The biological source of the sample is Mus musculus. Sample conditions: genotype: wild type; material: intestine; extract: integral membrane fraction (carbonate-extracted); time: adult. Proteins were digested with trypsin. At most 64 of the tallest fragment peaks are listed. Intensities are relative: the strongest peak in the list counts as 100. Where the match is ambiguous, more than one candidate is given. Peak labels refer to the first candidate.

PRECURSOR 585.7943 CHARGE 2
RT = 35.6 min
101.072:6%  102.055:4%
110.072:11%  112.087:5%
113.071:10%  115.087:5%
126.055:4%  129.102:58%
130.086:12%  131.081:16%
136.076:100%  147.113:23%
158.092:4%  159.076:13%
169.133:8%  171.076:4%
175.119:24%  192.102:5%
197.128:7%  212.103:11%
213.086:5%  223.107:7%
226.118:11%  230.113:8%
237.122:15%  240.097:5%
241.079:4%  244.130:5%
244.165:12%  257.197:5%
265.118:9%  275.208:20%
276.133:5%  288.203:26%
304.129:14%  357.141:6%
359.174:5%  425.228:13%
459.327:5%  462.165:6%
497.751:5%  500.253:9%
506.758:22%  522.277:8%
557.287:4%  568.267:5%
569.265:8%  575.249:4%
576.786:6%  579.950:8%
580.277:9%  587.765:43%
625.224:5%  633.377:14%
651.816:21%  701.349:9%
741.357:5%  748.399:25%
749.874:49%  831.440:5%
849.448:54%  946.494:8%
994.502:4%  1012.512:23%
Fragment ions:
- imm(Y), 136.076
- y1-H2O, 129.102
- y7, 849.448
- y6, 748.399
- y1, 147.113
- y8, 1012.512
- y8++, 506.758
- y2, 275.208
- a2, 131.081
- TY-CO internal, 237.122
- y5, 633.377
- b3-H2O, 304.129
- b2, 159.076
- y7++, 425.228
- y1-NH3, 130.086
- TY internal, 265.118
- TDC[Propionamide]A internal, 462.165
- prec-H2O++, 576.786
- y4, 459.327
- C[Propionamide]AI internal, 359.174
- y8-H2O++, 497.751
- y7-H2O, 831.440
- y2-H2O, 257.197
- y8-H2O, 994.502
- y9++, 557.287
Leading candidate: GTYTDC[Propionamide]AIKK
How sure: 0.70
Not ruled out: none of these (0.30)
Neutral mass: 1169.574 Da